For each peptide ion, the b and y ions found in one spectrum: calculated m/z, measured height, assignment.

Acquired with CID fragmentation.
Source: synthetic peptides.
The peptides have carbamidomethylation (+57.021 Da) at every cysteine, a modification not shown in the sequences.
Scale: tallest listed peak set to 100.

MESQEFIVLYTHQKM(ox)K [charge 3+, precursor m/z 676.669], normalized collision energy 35
261.090 | 7 "b2"
294.148 | 1 "y2"
344.184 | 1 "y5²⁺"
348.122 | 1 "b3"
394.708 | 1 "y6²⁺"
422.243 | 1 "y3"
476.181 | 1 "b4"
476.239 | 1 "y7²⁺"
532.781 | 1 "y8²⁺"
550.302 | 1 "y4"
582.316 | 2 "y9²⁺"
605.224 | 1 "b5"
638.858 | 2 "y10²⁺"
687.361 | 1 "y5"
712.392 | 6 "y11²⁺"
752.292 | 1 "b6"
776.913 | 8 "y12²⁺"
788.408 | 1 "y6"
840.943 | 9 "y13²⁺"
865.376 | 1 "b7"
884.459 | 100 "y14²⁺"
948.980 | 28 "y15²⁺"
951.472 | 1 "y7"
964.444 | 1 "b8"
1064.556 | 1 "y8"
1077.529 | 1 "b9"
1163.624 | 1 "y9"
1240.592 | 1 "b10"
1276.708 | 1 "y10"
1552.819 | 1 "y12"

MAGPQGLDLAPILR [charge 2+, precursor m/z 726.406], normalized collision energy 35
203.085 | 1 "b2"
260.106 | 1 "b3"
288.203 | 3 "y2"
357.159 | 1 "b4"
399.248 | 1 "y7²⁺"
401.287 | 1 "y3"
484.300 | 1 "y9²⁺"
485.218 | 8 "b5"
498.340 | 90 "y4"
542.239 | 5 "b6"
548.330 | 2 "y10²⁺"
569.377 | 45 "y5"
596.856 | 65 "y11²⁺"
625.367 | 100 "y12²⁺"
655.323 | 19 "b7"
660.885 | 12 "y13²⁺"
682.461 | 31 "y6"
770.350 | 11 "b8"
797.488 | 75 "y7"
883.434 | 15 "b9"
910.572 | 21 "y8"
954.471 | 33 "b10"
967.594 | 50 "y9"
1051.524 | 1 "b11"
1095.652 | 4 "y10"
1164.608 | 3 "b12"
1192.705 | 2 "y11"
1249.726 | 4 "y12"
1277.692 | 5 "b13"
1320.763 | 1 "y13"

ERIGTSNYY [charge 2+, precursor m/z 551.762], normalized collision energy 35
182.081 | 54 "y1"
279.156 | 1 "b5²⁺"
286.151 | 16 "b2"
345.145 | 62 "y2"
379.693 | 2 "b7²⁺"
399.235 | 8 "b3"
456.257 | 6 "b4"
459.187 | 6 "y3"
461.225 | 100 "b8²⁺"
487.241 | 1 "y8²⁺"
557.304 | 4 "b5"
644.336 | 9 "b6"
647.267 | 4 "y5"
704.289 | 7 "y6"
758.379 | 55 "b7"
817.373 | 32 "y7"
921.442 | 93 "b8"
973.474 | 1 "y8"

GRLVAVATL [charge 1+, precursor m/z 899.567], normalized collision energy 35
304.187 | 3 "y3"
327.214 | 8 "b3"
403.255 | 4 "y4"
426.282 | 28 "b4"
474.292 | 4 "y5"
497.319 | 40 "b5"
573.361 | 3 "y6"
596.388 | 61 "b6"
667.425 | 96 "b7"
686.445 | 4 "y7"
768.473 | 100 "b8"
842.546 | 16 "y8"

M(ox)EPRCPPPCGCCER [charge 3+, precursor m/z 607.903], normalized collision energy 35
175.119 | 1 "y1"
277.085 | 6 "b2"
304.162 | 1 "y2"
312.615 | 1 "y4²⁺"
341.126 | 2 "y5²⁺"
345.639 | 4 "b5²⁺"
374.138 | 1 "b3"
394.165 | 10 "b6²⁺"
421.141 | 1 "y6²⁺"
442.691 | 17 "b7²⁺"
464.192 | 5 "y3"
469.668 | 6 "y7²⁺"
491.218 | 10 "b8²⁺"
518.194 | 8 "y8²⁺"
530.239 | 6 "b4"
566.720 | 35 "y9²⁺"
571.233 | 12 "b9²⁺"
599.744 | 62 "b10²⁺"
624.223 | 4 "y4"
679.759 | 1 "b11²⁺"
681.244 | 22 "y5"
690.270 | 20 "b5"
759.774 | 1 "b12²⁺"
773.312 | 100 "y12²⁺"
787.323 | 5 "b6"
824.296 | 3 "b13²⁺"
837.834 | 2 "y13²⁺"
841.275 | 15 "y6"
884.375 | 1 "b7"
938.328 | 33 "y7"
981.428 | 1 "b8"
1035.380 | 8 "y8"
1132.433 | 1 "y9"
1141.459 | 1 "b9"
1198.480 | 1 "b10"

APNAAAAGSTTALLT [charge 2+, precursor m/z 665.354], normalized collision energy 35
233.150 | 11 "y2"
283.140 | 4 "b3"
346.234 | 4 "y3"
354.177 | 6 "b4"
417.271 | 5 "y4"
425.214 | 20 "b5"
496.251 | 41 "b6"
518.318 | 6 "y5"
567.289 | 48 "b7"
619.366 | 12 "y6"
624.310 | 11 "b8"
706.398 | 5 "y7"
711.342 | 10 "b9"
763.420 | 31 "y8"
812.390 | 7 "b10"
834.457 | 28 "y9"
905.494 | 19 "y10"
913.437 | 7 "b11"
976.531 | 5 "y11"
984.474 | 26 "b12"
1047.568 | 1 "y12"
1097.559 | 100 "b13"
1210.643 | 4 "b14"

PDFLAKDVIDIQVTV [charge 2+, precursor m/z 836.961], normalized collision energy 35
318.202 | 4 "y3"
360.155 | 3 "b3"
394.203 | 2 "b7²⁺"
446.261 | 31 "y4"
473.239 | 7 "b4"
500.279 | 3 "b9²⁺"
544.277 | 11 "b5"
559.345 | 7 "y5"
565.327 | 7 "y10²⁺"
614.335 | 10 "b11²⁺"
657.387 | 9 "y12²⁺"
672.372 | 19 "b6"
674.372 | 17 "y6"
678.364 | 71 "b12²⁺"
727.898 | 86 "b13²⁺"
778.422 | 92 "b14²⁺"
787.398 | 47 "b7"
787.456 | 47 "y7"
788.435 | 22 "y14²⁺"
886.467 | 31 "b8"
886.524 | 31 "y8"
999.551 | 63 "b9"
1001.551 | 4 "y9"
1114.578 | 25 "b10"
1129.646 | 4 "y10"
1200.683 | 7 "y11"
1227.662 | 100 "b11"
1313.767 | 2 "y12"
1355.721 | 21 "b12"
1454.789 | 18 "b13"
1460.836 | 1 "y13"
1555.837 | 1 "b14"